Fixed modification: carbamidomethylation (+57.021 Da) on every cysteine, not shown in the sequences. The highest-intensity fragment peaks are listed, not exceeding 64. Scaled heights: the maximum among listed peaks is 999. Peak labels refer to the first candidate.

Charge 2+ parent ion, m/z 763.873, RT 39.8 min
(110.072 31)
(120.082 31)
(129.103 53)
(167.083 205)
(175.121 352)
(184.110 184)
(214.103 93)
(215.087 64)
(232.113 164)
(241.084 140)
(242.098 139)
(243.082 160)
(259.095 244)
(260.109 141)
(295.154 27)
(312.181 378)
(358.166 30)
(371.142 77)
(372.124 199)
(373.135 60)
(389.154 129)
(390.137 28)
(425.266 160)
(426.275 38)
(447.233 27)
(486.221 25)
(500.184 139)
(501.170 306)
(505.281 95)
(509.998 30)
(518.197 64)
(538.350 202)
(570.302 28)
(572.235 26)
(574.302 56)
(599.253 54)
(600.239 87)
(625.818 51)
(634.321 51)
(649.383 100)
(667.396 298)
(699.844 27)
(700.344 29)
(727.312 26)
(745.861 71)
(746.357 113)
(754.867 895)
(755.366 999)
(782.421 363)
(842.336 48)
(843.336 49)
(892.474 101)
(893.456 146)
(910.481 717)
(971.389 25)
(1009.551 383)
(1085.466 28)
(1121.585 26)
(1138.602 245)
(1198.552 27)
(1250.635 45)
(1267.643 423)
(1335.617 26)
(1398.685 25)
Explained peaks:
| m/z | ion |
|---|---|
| 110.072 | immonium H |
| 175.121 | y1 |
| 232.113 | a2 |
| 241.084 | int(EE-H2O) |
| 242.098 | b2-H2O |
| 243.082 | b2-NH3 |
| 259.095 | int(EE) |
| 260.109 | b2 |
| 295.154 | y2-NH3 |
| 312.181 | y2 |
| 358.166 | int(EEV) |
| 371.142 | b3-H2O |
| 372.124 | b3-NH3 |
| 389.154 | b3 |
| 390.137 | int(MEE) |
| 425.266 | y3 |
| 447.233 | y7-NH3++ |
| 486.221 | int(EEVQ) |
| 500.184 | b4-H2O |
| 501.170 | b4-NH3 |
| 505.281 | y8++ |
| 518.197 | b4 |
| 538.350 | y4 |
| 599.253 | b5-H2O |
| 600.239 | b5-NH3 |
| 625.818 | y10-NH3++ |
| 634.321 | y10++ |
| 649.383 | y5-H2O |
| 667.396 | y5 |
| 699.844 | y11++ |
| 700.344 | y11++ 13C |
| 727.312 | b6-H2O |
| 754.867 | parent-H2O++ |
| 755.366 | parent-NH3++ |
| 782.421 | y6 |
| 842.336 | b7-H2O |
| 843.336 | b7-NH3 |
| 892.474 | y7-H2O |
| 893.456 | y7-NH3 |
| 910.481 | y7 |
| 971.389 | b8-H2O |
| 1009.551 | y8 |
| 1085.466 | b9-NH3 |
| 1138.602 | y9 |
| 1198.552 | b10-NH3 |
| 1267.643 | y10 |
| 1335.617 | b11-NH3 |
| 1398.685 | y11 |
Top candidate: QMEEVQDELIHR
Certainty: firm
Modifications: none; Matched intensity: 88%; Bond coverage: 11 of 11; Precursor neutral mass: 1525.731 Da; Order not shown by the fragments: none

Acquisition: In terms of species, the sample is from Homo sapiens. Precursor fragmentation: HCD.